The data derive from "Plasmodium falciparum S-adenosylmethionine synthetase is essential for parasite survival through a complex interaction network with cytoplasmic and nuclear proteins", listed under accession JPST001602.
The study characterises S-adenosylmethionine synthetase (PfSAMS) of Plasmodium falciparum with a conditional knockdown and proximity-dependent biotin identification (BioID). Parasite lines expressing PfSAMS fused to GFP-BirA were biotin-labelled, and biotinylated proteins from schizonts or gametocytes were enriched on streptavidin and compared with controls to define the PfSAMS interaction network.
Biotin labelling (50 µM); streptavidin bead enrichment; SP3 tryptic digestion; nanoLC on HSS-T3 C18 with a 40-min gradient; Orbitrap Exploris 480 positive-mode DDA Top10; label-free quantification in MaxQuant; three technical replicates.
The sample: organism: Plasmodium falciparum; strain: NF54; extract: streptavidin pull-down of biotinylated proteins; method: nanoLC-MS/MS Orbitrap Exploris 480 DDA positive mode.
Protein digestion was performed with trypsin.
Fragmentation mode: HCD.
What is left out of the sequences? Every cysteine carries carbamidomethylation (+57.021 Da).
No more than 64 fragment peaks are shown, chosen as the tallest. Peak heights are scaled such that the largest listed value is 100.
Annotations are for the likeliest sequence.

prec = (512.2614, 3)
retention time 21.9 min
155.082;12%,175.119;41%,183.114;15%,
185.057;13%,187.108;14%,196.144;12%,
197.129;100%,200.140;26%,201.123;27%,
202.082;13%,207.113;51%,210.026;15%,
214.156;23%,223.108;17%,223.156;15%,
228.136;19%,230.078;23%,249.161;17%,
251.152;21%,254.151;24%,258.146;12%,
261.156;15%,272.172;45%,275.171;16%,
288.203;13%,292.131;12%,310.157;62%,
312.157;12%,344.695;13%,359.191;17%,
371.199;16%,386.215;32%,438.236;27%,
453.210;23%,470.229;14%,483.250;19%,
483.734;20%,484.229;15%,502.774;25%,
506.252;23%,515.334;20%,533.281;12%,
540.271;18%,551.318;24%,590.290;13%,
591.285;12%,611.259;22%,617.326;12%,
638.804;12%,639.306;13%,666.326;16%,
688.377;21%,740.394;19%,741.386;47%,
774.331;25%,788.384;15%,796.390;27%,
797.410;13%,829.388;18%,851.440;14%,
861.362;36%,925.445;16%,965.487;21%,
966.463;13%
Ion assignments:
- a2, 214.156
- y2-NH3, 258.146
- y2, 275.171
- y5++, 344.695
- y3, 438.236
- b4-H2O, 453.210
- y7++, 483.250
- b8-H2O++, 483.734
- precursor-H2O+++, 506.252
- b9-H2O++, 540.271
- y4, 551.318
- y9++, 590.290
- y10-NH3++, 638.804
- y10-NH3++ iso1, 639.306
- b6-H2O, 666.326
- y5, 688.377
- b7-H2O, 829.388
- y6, 851.440
- y7, 965.487
Candidates:
#1 QLNDVNYHIYQK: 99%
Calculated monoisotopic mass: 1533.7576 Da | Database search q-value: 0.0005 | Neutral mass: 1533.762 Da | Residues the ladder does not order: Q1-N3, D4-V5, Q11-K12